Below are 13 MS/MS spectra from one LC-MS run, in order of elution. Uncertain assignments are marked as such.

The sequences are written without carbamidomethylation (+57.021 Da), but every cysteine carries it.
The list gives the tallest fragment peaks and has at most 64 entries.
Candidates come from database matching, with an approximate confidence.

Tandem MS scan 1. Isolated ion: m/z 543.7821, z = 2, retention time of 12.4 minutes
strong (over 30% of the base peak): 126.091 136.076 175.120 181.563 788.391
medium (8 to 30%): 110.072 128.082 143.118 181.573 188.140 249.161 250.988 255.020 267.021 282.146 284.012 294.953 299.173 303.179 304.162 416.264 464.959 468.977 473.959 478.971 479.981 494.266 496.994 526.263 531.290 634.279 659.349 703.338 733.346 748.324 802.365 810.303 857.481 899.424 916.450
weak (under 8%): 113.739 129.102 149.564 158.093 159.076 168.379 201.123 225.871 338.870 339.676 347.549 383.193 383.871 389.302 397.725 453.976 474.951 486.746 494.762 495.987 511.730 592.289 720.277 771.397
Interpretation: K(ac)QEQDQIR
Posterior probability: 0.98
Annotated peaks: 126.091 imm. K(ac)-17, 143.118 a1, 158.093 y1-17, 175.120 y1, 282.146 b2-17, 299.173 b2, 416.264 y3, 531.290 y4, 659.349 y5, 788.391 y6, 899.424 y7-17, 916.450 y7

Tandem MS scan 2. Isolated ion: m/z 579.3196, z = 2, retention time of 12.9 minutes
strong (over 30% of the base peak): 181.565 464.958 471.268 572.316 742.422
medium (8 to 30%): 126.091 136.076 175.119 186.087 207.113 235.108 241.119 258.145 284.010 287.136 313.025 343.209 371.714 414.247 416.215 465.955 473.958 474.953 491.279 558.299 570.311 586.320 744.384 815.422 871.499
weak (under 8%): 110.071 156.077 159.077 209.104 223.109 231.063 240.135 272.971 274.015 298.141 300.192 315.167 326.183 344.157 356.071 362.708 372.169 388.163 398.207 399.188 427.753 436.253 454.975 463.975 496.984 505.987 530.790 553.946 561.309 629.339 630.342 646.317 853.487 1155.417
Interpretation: no peptide assigned

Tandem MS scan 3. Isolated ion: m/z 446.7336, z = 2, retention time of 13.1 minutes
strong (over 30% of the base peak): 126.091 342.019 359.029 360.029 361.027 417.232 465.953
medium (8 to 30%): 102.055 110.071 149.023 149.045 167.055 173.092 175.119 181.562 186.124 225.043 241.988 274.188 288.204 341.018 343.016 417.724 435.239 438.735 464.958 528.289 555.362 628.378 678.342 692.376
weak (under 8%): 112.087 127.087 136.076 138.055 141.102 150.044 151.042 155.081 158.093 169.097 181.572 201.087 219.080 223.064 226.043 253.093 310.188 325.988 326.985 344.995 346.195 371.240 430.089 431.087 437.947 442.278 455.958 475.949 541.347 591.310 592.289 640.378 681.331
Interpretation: AESK(ac)M(ox)IR
Posterior probability: 0.50
Annotated peaks: 102.055 imm. E, 112.087 imm. R-17, 126.091 imm. K(ac)-17, 158.093 y1-17, 173.092 a2, 175.119 y1, 201.087 b2, 288.204 y2, 371.240 y3-64, 435.239 y3, 541.347 y4-64, 628.378 y5-64, 692.376 y5

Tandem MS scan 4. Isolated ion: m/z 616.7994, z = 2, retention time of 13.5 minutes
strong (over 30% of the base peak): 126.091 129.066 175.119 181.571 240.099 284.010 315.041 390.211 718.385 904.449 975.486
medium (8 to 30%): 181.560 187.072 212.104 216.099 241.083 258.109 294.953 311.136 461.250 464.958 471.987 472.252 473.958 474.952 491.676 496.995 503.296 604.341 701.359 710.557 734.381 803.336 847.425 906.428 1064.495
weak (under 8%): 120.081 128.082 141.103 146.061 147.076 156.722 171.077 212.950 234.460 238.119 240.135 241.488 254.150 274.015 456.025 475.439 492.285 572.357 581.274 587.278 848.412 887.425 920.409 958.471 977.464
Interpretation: EQAGENTLSQR
Posterior probability: 0.99
Annotated peaks: 129.066 internal AG, 175.119 y1, 187.072 internal GE, 216.099 internal NT, 240.099 b2-18, 241.083 b2-17, 258.109 b2, 311.136 b3-18, 390.211 y3, 503.296 y4, 604.341 y5, 701.359 y6-17, 718.385 y6, 847.425 y7, 887.425 y8-17, 904.449 y8, 975.486 y9

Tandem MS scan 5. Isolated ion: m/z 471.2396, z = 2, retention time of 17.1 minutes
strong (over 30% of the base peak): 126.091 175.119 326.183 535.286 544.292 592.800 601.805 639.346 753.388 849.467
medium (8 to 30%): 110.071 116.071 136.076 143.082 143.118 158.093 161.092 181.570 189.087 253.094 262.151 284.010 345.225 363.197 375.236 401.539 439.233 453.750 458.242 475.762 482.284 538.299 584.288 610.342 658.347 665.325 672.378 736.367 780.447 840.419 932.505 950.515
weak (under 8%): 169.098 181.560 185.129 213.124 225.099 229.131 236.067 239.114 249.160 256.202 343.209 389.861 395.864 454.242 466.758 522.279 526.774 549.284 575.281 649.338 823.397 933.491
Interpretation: TSNTYLSR
Posterior probability: 0.99
Annotated peaks: 136.076 imm. Y, 158.093 y1-17, 161.092 a2, 175.119 y1, 189.087 b2, 262.151 y2, 375.236 y3, 538.299 y4, 639.346 y5, 736.367 y6-17, 753.388 y6, 823.397 y7-17, 840.419 y7

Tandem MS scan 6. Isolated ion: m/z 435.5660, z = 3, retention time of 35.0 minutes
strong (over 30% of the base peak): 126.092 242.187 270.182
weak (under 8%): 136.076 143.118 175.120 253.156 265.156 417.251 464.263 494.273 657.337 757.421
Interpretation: IHVNPSYYGVR
Posterior probability: 0.85
Annotated peaks: 136.076 imm. Y, 175.120 y1, 464.263 b4, 494.273 y4, 657.337 y5

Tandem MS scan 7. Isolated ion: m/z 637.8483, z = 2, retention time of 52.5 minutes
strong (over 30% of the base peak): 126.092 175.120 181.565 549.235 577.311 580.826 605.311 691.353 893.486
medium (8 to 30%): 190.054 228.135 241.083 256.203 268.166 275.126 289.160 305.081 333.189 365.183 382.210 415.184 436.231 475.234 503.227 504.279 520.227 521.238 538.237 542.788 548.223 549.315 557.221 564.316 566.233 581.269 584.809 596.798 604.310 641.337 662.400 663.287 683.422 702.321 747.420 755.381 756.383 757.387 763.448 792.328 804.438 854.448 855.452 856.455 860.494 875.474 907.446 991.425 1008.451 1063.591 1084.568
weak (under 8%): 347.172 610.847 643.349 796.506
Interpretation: unknown

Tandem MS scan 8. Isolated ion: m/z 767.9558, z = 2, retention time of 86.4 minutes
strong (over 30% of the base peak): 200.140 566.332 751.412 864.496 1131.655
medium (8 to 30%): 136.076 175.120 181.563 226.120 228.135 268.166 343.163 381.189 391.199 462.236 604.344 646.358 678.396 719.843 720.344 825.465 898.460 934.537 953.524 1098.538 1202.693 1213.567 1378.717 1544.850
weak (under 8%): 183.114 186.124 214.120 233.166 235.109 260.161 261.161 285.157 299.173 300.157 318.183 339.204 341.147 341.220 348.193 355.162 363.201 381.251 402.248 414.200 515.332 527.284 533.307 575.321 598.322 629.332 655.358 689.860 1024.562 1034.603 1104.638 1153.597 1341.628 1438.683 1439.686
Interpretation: FLGLK(ac)PVSLSYLR
Posterior probability: 0.65
Annotated peaks: 136.076 imm. Y, 175.120 y1, 233.166 a2, 261.161 b2, 318.183 b3, 934.537 y8, 1104.638 y9

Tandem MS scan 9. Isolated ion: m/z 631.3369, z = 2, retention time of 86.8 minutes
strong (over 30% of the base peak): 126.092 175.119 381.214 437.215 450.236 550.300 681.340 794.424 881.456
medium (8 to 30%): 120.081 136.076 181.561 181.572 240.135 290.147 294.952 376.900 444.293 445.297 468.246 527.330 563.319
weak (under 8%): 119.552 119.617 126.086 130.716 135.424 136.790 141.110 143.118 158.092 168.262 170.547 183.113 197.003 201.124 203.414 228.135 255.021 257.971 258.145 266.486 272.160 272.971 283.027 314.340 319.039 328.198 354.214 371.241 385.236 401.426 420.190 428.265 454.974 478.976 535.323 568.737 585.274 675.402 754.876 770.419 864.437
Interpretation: (pyro)-QVK(ac)SLMIFDR
Posterior probability: 0.98
Annotated peaks: 120.081 imm. F, 126.092 imm. K(ac)-17, 143.118 imm. K(ac), 158.092 y1-17, 175.119 y1, 183.113 a2, 201.124 internal SL, 240.135 internal K(ac)S-18, 258.145 internal K(ac)S, 290.147 y2, 381.214 b3, 420.190 y3-17, 437.215 y3, 450.236 b4-18, 468.246 b4, 550.300 y4, 563.319 b5-18, 681.340 y5, 794.424 y6, 864.437 y7-17, 881.456 y7

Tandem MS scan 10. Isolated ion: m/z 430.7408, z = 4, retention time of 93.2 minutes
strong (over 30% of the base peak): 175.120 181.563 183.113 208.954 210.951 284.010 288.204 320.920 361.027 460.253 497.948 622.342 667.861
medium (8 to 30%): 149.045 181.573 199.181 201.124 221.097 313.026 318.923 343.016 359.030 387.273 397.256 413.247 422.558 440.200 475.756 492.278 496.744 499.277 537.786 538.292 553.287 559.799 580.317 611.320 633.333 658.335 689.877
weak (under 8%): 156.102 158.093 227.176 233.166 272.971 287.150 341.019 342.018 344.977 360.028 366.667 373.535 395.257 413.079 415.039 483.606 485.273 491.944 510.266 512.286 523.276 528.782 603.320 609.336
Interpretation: no peptide assigned

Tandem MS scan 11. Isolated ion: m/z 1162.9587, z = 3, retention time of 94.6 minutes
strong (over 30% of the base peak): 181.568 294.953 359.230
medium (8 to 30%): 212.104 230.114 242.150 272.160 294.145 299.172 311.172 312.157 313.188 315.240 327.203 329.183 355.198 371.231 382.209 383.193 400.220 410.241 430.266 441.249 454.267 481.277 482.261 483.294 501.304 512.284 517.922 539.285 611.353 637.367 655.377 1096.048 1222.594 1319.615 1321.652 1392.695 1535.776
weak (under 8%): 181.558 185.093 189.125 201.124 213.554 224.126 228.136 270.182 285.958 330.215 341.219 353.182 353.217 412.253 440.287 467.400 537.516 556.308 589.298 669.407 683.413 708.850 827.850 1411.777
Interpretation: unassigned

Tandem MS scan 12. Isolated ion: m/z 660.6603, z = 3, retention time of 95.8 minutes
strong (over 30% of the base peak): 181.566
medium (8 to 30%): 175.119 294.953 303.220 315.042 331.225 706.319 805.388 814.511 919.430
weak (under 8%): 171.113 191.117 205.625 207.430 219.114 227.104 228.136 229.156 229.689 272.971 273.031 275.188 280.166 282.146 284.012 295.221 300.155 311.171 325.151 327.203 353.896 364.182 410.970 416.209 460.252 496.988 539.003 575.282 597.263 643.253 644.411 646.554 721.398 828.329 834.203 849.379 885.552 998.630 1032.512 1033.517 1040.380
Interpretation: FAEMAVEAVINVMDK(ac)DR
Posterior probability: 0.99
Annotated peaks: 175.119 y1, 191.117 a2, 219.114 b2, 282.146 internal AVE-18, 300.155 internal AVE, 327.203 internal VIN, 460.252 y3, 575.282 y4, 706.319 y5, 805.388 y6, 849.379 b8, 919.430 y7, 1032.512 y8

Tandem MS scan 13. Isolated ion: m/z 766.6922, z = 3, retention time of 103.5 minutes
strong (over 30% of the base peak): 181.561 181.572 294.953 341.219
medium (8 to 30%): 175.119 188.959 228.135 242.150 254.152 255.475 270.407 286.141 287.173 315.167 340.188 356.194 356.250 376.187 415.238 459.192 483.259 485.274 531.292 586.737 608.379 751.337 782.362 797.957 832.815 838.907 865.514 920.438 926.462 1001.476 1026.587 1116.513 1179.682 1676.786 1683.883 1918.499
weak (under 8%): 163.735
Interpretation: (ac)-MDK(ac)YLNSFVDHLSEWSSR
Posterior probability: 0.90
Annotated peaks: 175.119 y1, 315.167 internal LNS, 459.192 b3, 751.337 y6, 782.362 y13^2+, 838.907 y14^2+, 920.438 y15^2+, 1001.476 y8, 1116.513 y9, 1676.786 y14

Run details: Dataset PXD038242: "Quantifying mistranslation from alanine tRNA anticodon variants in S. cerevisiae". Sample species: Saccharomyces cerevisiae. Sample details: material: cells; medium: medium lacking leucine and uracil. The proteins were cleaved with trypsin. Precursors were fragmented using HCD; instrument: Orbitrap Eclipse.